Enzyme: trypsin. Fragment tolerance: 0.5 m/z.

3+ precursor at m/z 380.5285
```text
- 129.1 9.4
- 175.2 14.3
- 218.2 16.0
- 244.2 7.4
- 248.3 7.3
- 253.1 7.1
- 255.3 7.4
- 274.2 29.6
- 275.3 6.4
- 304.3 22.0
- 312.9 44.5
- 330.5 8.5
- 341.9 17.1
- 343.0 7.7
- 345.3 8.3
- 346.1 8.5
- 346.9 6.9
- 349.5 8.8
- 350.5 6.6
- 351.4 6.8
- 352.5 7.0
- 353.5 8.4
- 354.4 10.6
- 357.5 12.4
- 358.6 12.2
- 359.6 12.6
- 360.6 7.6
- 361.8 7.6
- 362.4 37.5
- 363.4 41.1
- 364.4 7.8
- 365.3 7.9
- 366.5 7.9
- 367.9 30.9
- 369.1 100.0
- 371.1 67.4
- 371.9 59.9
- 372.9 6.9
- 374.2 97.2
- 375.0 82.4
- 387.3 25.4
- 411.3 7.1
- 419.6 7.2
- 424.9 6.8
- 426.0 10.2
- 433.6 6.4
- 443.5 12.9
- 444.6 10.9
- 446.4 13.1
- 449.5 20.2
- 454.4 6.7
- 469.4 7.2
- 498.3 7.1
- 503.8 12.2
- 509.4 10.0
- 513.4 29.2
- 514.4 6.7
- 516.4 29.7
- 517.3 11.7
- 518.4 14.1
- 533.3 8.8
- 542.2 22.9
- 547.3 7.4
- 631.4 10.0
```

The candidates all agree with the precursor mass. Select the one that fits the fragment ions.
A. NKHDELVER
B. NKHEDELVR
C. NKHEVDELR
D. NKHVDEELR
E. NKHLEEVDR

Option B: NKHEDELVR.

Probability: 0.90
Peak identities: 175.2 = y1 | 274.2 = y2 | 387.3 = y3 | 516.4 = y4 | 631.4 = y5 | 449.5 = y7²⁺ | 513.4 = y8²⁺ | 509.4 = b4 | 255.3 = b4²⁺ | 312.9 = b5²⁺ | 517.3 = y4 13C